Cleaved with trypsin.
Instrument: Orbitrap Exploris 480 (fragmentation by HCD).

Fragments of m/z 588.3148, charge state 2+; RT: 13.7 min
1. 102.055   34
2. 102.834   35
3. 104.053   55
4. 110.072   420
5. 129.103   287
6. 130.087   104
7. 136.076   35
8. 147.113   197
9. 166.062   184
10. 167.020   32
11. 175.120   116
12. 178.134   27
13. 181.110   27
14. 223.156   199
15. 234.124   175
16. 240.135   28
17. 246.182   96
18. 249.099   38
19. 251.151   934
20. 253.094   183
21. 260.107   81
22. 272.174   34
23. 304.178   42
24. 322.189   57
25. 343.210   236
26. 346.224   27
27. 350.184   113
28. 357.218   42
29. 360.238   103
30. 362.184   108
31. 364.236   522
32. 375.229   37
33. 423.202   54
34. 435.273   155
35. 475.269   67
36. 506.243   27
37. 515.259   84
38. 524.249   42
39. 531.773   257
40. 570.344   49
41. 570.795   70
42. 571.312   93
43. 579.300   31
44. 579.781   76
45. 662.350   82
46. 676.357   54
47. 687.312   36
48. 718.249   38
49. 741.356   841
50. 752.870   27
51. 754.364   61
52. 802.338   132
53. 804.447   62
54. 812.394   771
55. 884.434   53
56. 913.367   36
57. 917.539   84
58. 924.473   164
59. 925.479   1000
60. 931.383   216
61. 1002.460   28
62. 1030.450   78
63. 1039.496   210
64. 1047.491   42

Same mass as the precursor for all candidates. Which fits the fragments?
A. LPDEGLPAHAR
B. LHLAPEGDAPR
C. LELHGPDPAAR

Candidate B.

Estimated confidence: 99%
Marked peaks:
- 102.055: imm. E
- 110.072: imm. H
- 175.120: y1
- 223.156: a2
- 251.151: b2
- 272.174: y2
- 322.189: int. HLA
- 343.210: y3
- 346.224: b3-H2O
- 364.236: b3
- 435.273: b4
- 515.259: y5
- 531.773: y10++
- 741.356: y7
- 812.394: y8
- 925.479: y9
Likely co-fragmented peptide: HDGLTYDEVK (2+, m/z 588.78): y1 147.113, y2 246.182, b2 253.094, y3 375.229, b4 423.202, b5 524.249, b6 687.312, y6 754.364, b7 802.338, y8 924.473, b8 931.383, b9 1030.450, y9 1039.496